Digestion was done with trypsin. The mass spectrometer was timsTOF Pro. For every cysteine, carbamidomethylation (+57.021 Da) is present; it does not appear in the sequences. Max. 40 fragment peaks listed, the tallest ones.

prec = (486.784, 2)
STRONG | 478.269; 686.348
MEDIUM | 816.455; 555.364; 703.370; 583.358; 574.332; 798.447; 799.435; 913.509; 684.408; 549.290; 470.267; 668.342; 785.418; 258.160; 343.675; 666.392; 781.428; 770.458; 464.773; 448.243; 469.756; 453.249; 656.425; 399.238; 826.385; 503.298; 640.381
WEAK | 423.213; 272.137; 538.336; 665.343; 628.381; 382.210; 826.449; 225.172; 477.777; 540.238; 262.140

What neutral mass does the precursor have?
Take the m/z, subtract 1.00728, multiply what remains by 2, and you get 971.553 Da.

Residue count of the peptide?
It has 8 residues.

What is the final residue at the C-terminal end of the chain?
Arginine, written R.

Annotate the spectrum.
y2-NH3 (272.14); y6-NH3²⁺ (343.68); b3-NH3 (382.21); b3 (399.24); b4-NH3 (453.25); b4 (470.27); precursor-H2O²⁺ (477.78); precursor-NH3²⁺ (478.27); y4 (503.30); a5 (555.36); y5 (574.33); b5 (583.36); b6-H2O (666.39); b6 (684.41); y6-NH3 (686.35); y6 (703.37); a7 (770.46); b7-NH3 (781.43); b7 (798.45); y7-NH3 (799.44); y7 (816.46)

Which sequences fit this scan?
{"RLEAITNR": "99%"}
Probable co-eluting peptide: WVHTSVDK/2 at m/z 486.25, with y2 (262.14); b3 (423.21); y4 (448.24); y5 (549.29); y7 (785.42)